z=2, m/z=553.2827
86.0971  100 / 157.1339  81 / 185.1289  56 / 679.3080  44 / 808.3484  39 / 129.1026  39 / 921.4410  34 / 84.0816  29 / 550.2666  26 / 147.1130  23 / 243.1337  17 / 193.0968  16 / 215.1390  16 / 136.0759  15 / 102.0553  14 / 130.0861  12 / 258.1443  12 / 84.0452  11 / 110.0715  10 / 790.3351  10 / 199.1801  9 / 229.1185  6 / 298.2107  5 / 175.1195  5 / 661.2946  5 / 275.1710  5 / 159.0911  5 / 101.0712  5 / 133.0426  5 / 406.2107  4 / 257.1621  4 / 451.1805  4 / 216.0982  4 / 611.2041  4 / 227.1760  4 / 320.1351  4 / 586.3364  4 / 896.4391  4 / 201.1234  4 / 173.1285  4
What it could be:
  ALLEEGSMQK | 0.99
Elemental formula: C46H80N12O17S
Theoretical neutral mass: 1104.5485 Da
Precursor error: +2.1 ppm
Cleavages seen: 7 of 9
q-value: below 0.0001
Organism: Verticillium dahliae
Neutral mass: 1104.551 Da
Order not shown by the fragments: A1-L2, G6-S7
Assignments:
86.0971  100 <imm. L/I> / 157.1339  81 <a2> / 185.1289  56 <b2> / 679.3080  44 <y6> / 808.3484  39 <y7> / 129.1026  39 <y1-H2O> / 921.4410  34 <y8> / 84.0816  29 <imm. K-NH3> / 550.2666  26 <y5> / 147.1130  23 <y1> / 243.1337  17 <int LE> / 193.0968  16 <unknown> / 215.1390  16 <int LE-CO> / 136.0759  15 <unknown> / 102.0553  14 <imm. E> / 130.0861  12 <y1-NH3> / 258.1443  12 <y2-NH3> / 84.0452  11 <imm. E-H2O> / 110.0715  10 <unknown> / 790.3351  10 <y7-H2O> / 199.1801  9 <int LL-CO> / 229.1185  6 <unknown> / 298.2107  5 <b3> / 175.1195  5 <unknown> / 661.2946  5 <y6-H2O> / 275.1710  5 <y2> / 159.0911  5 <unknown> / 101.0712  5 <imm. Q> / 133.0426  5 <unknown> / 406.2107  4 <y3> / 257.1621  4 <y2-H2O> / 451.1805  4 <unknown> / 216.0982  4 <unknown> / 611.2041  4 <unknown> / 227.1760  4 <int LL> / 320.1351  4 <unknown> / 586.3364  4 <unknown> / 896.4391  4 <unknown> / 201.1234  4 <unknown> / 173.1285  4 <unknown>

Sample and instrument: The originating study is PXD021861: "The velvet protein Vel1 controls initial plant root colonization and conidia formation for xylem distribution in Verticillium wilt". The sample comes from Verticillium dahliae JR2. Sample conditions: strain: JR2; material: mycelium; medium: potato dextrose medium; time: 72 h growth; extract: GFP-Trap affinity pull-down. The digest was prepared with trypsin. Spectra were acquired on Q Exactive HF. Charge deconvolution was applied to those fragments whose charge was readable.